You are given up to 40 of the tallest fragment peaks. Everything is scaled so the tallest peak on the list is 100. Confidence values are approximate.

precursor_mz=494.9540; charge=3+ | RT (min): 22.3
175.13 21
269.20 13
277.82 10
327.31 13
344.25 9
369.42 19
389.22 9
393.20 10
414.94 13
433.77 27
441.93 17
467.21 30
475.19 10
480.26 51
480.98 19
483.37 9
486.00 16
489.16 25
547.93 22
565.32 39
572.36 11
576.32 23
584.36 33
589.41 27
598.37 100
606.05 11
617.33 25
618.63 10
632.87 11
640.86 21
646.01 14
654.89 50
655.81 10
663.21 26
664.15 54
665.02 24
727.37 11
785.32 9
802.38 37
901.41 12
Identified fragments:
m/z 175.13: y1
m/z 389.22: y3
m/z 617.33: y4
m/z 802.38: y6
m/z 901.41: y7
m/z 483.37: b2
m/z 433.77: b6++
m/z 547.93: b7++
m/z 598.37: b8++
m/z 654.89: b9++
m/z 565.32: b3-NH3
m/z 589.41: b8-H2O++
m/z 646.01: b9-H2O++
m/z 489.16: parent-H2O+++
Matches:
#1 (tmt)-RPVVGQC(nem)TIR, probability 99%
Calculated mass: 1481.8340 Da
Error: +4.2 ppm
Intensity explained: 46%
Source protein: Dysferlin (Dysf, Q9ESD7)
Position in protein: 1424-1433
Species: Mus musculus
Neutral mass: 1481.840 Da
Order not shown by the fragments: R1-P2, G5-Q6

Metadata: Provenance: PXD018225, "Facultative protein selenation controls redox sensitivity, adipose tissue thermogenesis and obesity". The sample analysed here came from Mus musculus. The digesting enzyme was trypsin. How were the spectra acquired? On LTQ Orbitrap Velos, using CID. The fragment scans are low resolution (about ±0.5 m/z).